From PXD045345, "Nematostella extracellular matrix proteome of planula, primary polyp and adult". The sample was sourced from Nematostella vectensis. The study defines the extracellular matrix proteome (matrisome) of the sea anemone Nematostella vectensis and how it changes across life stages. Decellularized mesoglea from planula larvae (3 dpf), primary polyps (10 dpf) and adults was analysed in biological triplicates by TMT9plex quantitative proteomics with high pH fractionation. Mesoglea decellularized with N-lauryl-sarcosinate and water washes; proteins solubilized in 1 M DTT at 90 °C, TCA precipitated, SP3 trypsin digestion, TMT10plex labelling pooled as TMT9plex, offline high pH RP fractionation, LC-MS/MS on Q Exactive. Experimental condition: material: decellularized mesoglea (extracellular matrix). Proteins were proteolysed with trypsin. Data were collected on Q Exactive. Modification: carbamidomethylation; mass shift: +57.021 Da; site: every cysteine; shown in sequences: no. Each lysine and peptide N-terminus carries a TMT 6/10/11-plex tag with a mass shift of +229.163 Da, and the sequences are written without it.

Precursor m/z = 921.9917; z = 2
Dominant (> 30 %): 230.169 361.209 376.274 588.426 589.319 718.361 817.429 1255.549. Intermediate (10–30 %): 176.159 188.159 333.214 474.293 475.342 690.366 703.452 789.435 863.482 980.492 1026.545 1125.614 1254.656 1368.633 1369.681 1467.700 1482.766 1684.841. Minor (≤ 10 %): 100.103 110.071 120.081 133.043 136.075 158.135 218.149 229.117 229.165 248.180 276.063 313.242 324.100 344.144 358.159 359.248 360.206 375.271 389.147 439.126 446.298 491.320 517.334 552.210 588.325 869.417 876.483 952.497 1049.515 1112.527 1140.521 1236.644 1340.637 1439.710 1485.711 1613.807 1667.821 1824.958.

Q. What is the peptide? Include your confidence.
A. MIDEVYCDLVK (firm, 99%)

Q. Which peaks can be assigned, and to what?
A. {"376.274": "y1", "475.342": "y2", "588.426": "y3", "703.452": "y4", "863.482": "y5", "1026.545": "y6", "1125.614": "y7", "1254.656": "y8", "1369.681": "y9", "1482.766": "y10", "361.209": "b1", "474.293": "b2", "589.319": "b3", "718.361": "b4", "817.429": "b5", "980.492": "b6", "1140.521": "b7", "1255.549": "b8", "1368.633": "b9", "1467.700": "b10", "359.248": "y1-17", "1236.644": "y8-18", "333.214": "a1", "446.298": "a2", "690.366": "a4", "789.435": "a5", "952.497": "a6", "1112.527": "a7", "1340.637": "a9", "1439.710": "a10", "229.117": "ID internal", "276.063": "CD internal", "324.100": "YC internal", "344.144": "DEV internal", "358.159": "IDE internal", "389.147": "CDL internal", "439.126": "YCD internal", "552.210": "EVYC internal", "133.043": "Imm-C(cam)", "136.075": "Imm-Y", "230.169": "intact tag"}

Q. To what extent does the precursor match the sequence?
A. The deviation from the calculated m/z of 921.9909 is +0.8 ppm.

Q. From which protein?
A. Uncharacterized protein (NEMVEDRAFT_v1g171362, A7SJR5), residues 874 to 884.

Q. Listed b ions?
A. b1, b2, b3, b4, b5, b6, b7, b8, b9 and b10.

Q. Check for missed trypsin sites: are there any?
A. None present.